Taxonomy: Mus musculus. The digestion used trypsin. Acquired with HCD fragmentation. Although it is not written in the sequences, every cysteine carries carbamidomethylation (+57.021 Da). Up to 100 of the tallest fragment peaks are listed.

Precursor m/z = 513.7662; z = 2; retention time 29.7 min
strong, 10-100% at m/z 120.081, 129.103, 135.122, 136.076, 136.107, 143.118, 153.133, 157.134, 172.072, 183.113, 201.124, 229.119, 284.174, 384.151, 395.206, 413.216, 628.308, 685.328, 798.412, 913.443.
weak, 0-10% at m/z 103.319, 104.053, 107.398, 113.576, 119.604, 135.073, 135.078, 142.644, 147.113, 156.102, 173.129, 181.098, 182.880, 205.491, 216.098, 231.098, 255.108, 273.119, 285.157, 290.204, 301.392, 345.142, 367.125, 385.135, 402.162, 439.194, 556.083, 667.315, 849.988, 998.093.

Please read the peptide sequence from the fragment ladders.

Precursor record: m/z 513.7662 | charge 2+ | neutral mass 1025.518 Da.

y series, C-terminal residue first, counted from water plus a proton (19.018):
y1 153.133: +134.115 = K(+6.02)
y2 284.174: +131.041 = M
y3 413.216: +129.042 = E
y5 628.308: +215.092 = maybe N + T, or Q + S; order not shown
y6 685.328: +57.020 = G
y7 798.412: +113.084 = L/I
y8 913.443: +115.031 = D
Intact peptide (MH+) less the final y ion: 113.08 = L/I

What the steps support is LDLG[gap 215.092]EMK[Label:13C(6)]; they leave the rest open. Each L may be isoleucine.

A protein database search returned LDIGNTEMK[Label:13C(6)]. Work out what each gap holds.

The gap of 215.092 is NT, calculated 215.091.
Whole peptide: calculated 1025.516 Da, measured 1025.518.

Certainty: almost certain, 99%
Peak labels: 104.053 is immonium M; 135.122 is y1-H2O; 136.107 is y1-NH3; 153.133 is y1; 172.072 is int GN; 201.124 is a2; 216.098 is int NT; 229.119 is b2; 231.098 is int TE; 255.108 is int GNT-H2O; 273.119 is int GNT; 284.174 is y2; 285.157 is int IGN; 345.142 is int NTE; 395.206 is y3-H2O; 402.162 is int GNTE; 413.216 is y3; 628.308 is y5; 667.315 is y6-H2O; 685.328 is y6; 798.412 is y7; 913.443 is y8